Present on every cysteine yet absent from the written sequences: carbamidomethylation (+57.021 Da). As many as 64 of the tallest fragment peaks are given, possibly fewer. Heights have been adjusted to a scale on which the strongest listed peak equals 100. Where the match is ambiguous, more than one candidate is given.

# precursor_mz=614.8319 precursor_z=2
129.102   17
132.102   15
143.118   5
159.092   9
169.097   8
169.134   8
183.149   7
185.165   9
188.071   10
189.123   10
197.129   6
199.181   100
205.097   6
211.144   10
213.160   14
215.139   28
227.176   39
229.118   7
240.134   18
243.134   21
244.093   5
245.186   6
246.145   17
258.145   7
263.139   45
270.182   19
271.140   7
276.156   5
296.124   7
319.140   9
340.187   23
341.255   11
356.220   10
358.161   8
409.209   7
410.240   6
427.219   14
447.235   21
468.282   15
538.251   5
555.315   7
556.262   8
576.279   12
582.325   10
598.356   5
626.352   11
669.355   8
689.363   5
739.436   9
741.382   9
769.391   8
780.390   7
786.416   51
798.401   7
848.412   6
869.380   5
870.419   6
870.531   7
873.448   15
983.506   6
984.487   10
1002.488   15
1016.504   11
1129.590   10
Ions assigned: 205.097 -> y1 | 319.140 -> y2 | 447.235 -> y3 | 576.279 -> y4 | 689.363 -> y5 | 786.416 -> y6 | 873.448 -> y7 | 1002.488 -> y8 | 227.176 -> b2 | 356.220 -> b3 | 769.391 -> y6-NH3 | 984.487 -> y8-H2O | 199.181 -> a2 | 340.187 -> int(PLE) | 427.219 -> int(IESP) | 468.282 -> int(PLEK) | 582.325 -> int(PLEKN) | 159.092 -> imm. W
Candidate: IIESPLEKNW
Posterior probability: 99%
Other possibilities: none in contention
Modifications: none
Precursor mass error: -0.6 ppm
Explained intensity: 44%
Bond coverage: 8 of 9
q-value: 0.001
Protein match: Acyl-CoA dehydrogenase family member 9, mitochondrial (acdh-13, H2KYN3)
Location: 608-617
Order not shown by the fragments: none

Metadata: Species of origin: Caenorhabditis elegans. Sample details: strain: syp-4::ha(ie29); gfp::cosa-1(meIs8); genotype: HA-tagged SYP-4, GFP-tagged COSA-1; material: meiotic nuclei from germline; time: young adult (48 hours after L1); medium: peptone-enriched nematode growth medium with E. coli OP50; treatment: bait: anti-HA antibody (SYP-4::HA); extract: anti-HA immunoprecipitation, in-gel digestion. Proteins were digested with chymotrypsin.